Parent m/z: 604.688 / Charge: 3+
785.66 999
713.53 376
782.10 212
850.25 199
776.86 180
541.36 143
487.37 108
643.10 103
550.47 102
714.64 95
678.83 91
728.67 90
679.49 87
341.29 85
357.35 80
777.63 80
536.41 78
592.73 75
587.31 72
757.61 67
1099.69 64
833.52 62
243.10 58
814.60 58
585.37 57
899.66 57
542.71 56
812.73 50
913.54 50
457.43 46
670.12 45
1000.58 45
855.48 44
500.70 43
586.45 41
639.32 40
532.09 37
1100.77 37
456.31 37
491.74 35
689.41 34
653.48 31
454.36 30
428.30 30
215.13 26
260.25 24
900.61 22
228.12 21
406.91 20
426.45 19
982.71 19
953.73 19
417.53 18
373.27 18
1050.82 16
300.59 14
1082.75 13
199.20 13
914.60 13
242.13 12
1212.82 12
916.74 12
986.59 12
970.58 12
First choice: IENVEKAESVLINLLK, very strong
Formula: C81H142N20O26
Matched intensity: 60%
Backbone bonds with an ion: 10 of 15
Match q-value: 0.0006
Residues the ladder does not order: K6-E8, V10-I12, N13-L14
Annotation:
260.25	y2+
487.37	y4+
812.73	y7+
406.91	y7++
899.66	y8+
678.83	y12++
728.67	y13++
785.66	y14++
850.25	y15++
243.10	b2+
456.31	b4+
585.37	b5+
913.54	b8+
457.43	b8++
1000.58	b9+
833.52	b15++
215.13	a2+
541.36	b10-H2O++ or y10-H2O++
550.47	b10++ or y10++
713.53	y6+ or b6+
776.86	b14++ or y14-H2O++
900.61	y8+ 13C
914.60	b8+ 13C

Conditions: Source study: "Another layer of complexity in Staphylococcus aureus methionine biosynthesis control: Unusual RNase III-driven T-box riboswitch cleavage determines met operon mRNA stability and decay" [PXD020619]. The sample material stems from Staphylococcus aureus subsp. aureus str. Newman. The sample: strain: Newman; material: cells; medium: chemically defined medium without methionine; treatment: methionine addition after methionine deprivation; dose: 10 mM methionine. Proteins were digested with trypsin. MS2 resolution: low (0.5 m/z tolerance).